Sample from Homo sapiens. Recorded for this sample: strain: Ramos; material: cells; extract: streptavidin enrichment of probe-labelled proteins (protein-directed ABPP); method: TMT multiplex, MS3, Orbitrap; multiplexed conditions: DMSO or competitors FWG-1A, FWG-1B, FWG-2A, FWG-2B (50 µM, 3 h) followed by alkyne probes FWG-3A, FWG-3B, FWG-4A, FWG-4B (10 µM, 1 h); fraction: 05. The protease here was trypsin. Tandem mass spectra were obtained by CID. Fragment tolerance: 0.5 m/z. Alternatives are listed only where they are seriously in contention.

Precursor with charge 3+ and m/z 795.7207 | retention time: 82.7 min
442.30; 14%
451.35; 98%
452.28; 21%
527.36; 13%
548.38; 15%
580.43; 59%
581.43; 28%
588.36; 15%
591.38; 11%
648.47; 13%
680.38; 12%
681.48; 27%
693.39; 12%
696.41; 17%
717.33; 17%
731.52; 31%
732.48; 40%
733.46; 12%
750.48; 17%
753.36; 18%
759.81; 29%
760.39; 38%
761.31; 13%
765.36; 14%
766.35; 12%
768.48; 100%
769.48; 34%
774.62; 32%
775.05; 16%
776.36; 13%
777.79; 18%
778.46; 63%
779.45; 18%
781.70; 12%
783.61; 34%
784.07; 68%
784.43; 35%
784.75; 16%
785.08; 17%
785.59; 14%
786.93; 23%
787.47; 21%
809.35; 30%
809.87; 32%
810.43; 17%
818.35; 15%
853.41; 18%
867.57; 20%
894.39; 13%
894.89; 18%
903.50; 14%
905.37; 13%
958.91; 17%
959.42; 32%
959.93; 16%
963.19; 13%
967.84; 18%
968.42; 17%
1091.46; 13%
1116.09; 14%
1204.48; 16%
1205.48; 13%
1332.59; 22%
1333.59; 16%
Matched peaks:
451.35: y1
452.28: y1 13C
527.36: y6²⁺
580.43: y2
581.43: y2 13C
588.36: b5
591.38: y7²⁺
681.48: y3
717.33: b6
750.48: y4-H2O
759.81: b13²⁺
768.48: y4
769.48: y4 13C
784.43: y11²⁺
809.35: b14²⁺
818.35: b7
867.57: y5
894.39: b16-H2O²⁺
903.50: b16²⁺
905.37: b8
1091.46: b10
1204.48: b11
1205.48: b11 13C
1332.59: b12
1333.59: b12 13C
Candidates, best first:
- SGEWQETSGEIQWVSTEK[TMTpro] (firm, 99%)
Modifications: a TMTpro tag on K18; Molecular formula: C98[13C]7H158N24[15N]2O37; Calculated mass: 2384.1457 Da; Mass error: -2.3 ppm; Matched intensity: 45%; Bond coverage: 12 of 17; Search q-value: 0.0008; Source protein: Wings apart-like protein homolog (WAPL, Q7Z5K2); Residues the ladder does not order: S1-Q5, G9-E10